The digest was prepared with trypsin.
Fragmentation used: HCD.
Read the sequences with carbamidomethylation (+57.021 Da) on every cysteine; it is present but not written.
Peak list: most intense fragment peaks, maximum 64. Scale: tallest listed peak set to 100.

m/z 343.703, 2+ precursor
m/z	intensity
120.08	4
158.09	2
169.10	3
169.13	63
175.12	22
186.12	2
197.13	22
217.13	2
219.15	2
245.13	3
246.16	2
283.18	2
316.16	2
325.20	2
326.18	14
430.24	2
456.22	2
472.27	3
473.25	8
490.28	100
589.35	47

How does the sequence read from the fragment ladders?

The neutral mass of the precursor (m/z 343.703, 2+) is 685.391 Da.

y ions read from the C-terminal end; the starting point is water plus a proton (19.018):
y1 175.12: +156.10 = R
y2 246.16: +71.04 = A
y4 490.28: +244.12 = a gap (could be F + P, or L/I + M, in either order)
y5 589.35: +99.07 = V
What remains between the final y ion and the whole peptide (MH+)? 97.05 = P

Result: PV[244.12 Da]AR, incomplete where a mass is shown.

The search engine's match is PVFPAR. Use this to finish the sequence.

- FP: calculated 244.121, observed 244.12
The peptide's calculated mass is 685.391 Da.

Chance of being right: 95%
Identified fragments:
ion	m/z
immonium F	120.08
y1-NH3	158.09
internal PA	169.10
a2	169.13
y1	175.12
b2	197.13
internal FP-CO	217.13
internal FP	245.13
y2	246.16
internal FPA	316.16
y3-H2O	325.20
b3-H2O	326.18
y4-H2O	472.27
y4-NH3	473.25
y4	490.28
y5	589.35